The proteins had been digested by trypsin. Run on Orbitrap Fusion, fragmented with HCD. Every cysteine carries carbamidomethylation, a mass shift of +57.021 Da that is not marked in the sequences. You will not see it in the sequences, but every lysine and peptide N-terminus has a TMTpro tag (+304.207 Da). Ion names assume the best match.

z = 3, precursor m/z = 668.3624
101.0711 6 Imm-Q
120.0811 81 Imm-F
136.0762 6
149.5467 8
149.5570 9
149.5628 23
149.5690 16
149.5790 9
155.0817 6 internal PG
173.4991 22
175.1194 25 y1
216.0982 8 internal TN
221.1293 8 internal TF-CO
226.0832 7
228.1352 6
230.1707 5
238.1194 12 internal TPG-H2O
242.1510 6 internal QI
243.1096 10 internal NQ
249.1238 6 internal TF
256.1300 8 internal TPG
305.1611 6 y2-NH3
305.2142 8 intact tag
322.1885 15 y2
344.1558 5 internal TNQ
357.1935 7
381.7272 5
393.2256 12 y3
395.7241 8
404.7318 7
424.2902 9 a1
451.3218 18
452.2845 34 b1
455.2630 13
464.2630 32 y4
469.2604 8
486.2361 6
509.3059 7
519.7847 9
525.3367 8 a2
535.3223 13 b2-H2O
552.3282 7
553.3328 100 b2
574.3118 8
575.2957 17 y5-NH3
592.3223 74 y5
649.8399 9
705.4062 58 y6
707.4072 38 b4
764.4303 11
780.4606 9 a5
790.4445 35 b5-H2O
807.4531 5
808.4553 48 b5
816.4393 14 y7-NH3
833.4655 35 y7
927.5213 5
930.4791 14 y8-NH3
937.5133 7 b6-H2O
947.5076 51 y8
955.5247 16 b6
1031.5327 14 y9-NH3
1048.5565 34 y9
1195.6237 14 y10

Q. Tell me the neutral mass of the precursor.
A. (m/z − 1.00728) × 3 = 2002.065 Da.

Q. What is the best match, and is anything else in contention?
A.
* FTPGTFTNQIQAAFR (very strong)

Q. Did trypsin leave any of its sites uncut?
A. None were missed.

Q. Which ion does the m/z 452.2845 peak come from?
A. What appears at m/z 452.2845 is b1, namely the first residue (F), charge 1+.

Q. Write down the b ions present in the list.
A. b1, b2, b4, b5 and b6.